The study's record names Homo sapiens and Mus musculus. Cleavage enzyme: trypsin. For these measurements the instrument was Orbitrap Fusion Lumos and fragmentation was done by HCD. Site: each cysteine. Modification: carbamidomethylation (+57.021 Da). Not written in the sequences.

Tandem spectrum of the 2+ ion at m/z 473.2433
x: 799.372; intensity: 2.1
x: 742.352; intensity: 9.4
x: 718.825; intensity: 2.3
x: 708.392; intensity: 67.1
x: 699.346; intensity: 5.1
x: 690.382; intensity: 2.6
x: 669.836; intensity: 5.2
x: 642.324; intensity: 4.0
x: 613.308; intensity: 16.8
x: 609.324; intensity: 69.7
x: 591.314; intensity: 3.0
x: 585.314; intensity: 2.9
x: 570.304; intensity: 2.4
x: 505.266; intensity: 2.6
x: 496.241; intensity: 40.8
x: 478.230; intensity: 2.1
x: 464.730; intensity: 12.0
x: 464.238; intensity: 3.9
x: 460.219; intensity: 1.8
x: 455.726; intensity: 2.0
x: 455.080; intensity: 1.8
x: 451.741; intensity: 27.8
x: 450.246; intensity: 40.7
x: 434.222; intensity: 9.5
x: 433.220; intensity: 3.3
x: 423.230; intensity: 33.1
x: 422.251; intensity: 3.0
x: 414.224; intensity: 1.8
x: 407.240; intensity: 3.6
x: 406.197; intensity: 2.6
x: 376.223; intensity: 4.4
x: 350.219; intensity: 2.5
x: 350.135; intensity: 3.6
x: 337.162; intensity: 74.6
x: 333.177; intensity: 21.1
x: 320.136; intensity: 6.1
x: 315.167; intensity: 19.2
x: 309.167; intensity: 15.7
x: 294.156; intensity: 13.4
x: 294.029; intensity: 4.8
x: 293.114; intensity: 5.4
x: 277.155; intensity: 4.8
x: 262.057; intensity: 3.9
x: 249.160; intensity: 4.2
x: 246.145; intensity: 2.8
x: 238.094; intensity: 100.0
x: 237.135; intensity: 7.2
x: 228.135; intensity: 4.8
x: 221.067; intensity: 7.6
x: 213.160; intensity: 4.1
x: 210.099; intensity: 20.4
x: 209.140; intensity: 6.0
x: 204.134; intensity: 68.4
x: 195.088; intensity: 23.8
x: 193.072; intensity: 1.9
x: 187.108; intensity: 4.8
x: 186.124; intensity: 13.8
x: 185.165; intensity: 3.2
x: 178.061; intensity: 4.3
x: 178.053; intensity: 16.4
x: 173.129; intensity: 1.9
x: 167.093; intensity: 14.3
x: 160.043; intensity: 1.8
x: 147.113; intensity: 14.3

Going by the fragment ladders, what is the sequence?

The precursor at m/z 473.2433, charge 2+, has a neutral mass of 944.472 Da.

y series from the C-terminal end, starting value H2O + H+ (19.018):
y1 147.113: +128.095 = K
y2 204.134: +57.021 = G
y3 333.177: +129.043 = E
y4 496.241: +163.064 = Y
y5 609.324: +113.083 = L/I
y6 708.392: +99.068 = V
From the last y ion up to MH+: 237.09 = a stretch of undetermined residues

Series: b; read from: N-terminus; start: a proton (1.007):
b 238.094: +237.087 = a stretch of undetermined residues
b 337.162: +99.068 = V
b 450.246: +113.084 = L/I
b 613.308: +163.062 = Y
b 742.352: +129.044 = E
b 799.372: +57.020 = G
How far from the last b ion to MH+ minus water? 128.10 = K

Putting the steps together: <gap 237.087>VLYEGK. This is not a full sequence. L is written for L/I.

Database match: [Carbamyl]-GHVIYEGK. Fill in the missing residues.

[Carbamyl]-GH accounts for the 237.087 gap (calc. 237.086).
The peptide's calculated mass is 944.472 Da.

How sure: 0.90
Peak annotations: 147.11 [y(1)], 204.13 [y(2)], 333.18 [y(3)], 496.24 [y(4)], 609.32 [y(5)], 708.39 [y(6)], 423.23 [y(7)++], 238.09 [b(2)], 337.16 [b(3)], 450.25 [b(4)], 613.31 [b(5)], 742.35 [b(6)], 799.37 [b(7)], 186.12 [y(2)-H2O], 187.11 [y(2)-NH3], 315.17 [y(3)-H2O], 478.23 [y(4)-H2O], 591.31 [y(5)-H2O], 690.38 [y(6)-H2O], 414.22 [y(7)-H2O++], 210.10 [a(2)], 309.17 [a(3)], 422.25 [a(4)], 585.31 [a(5)], 464.24 [p-H2O++], 464.73 [p-NH3++], 185.17 [int(VI-CO)], 209.14 [int(HV-CO)], 213.16 [int(VI)], 237.14 [int(HV)], 249.16 [int(IY-CO)], 277.16 [int(IY)], 293.11 [int(YE)], 350.14 [int(YEG)], 350.22 [int(HVI)], 376.22 [int(VIY)], 406.20 [int(IYE)], 505.27 [int(VIYE)]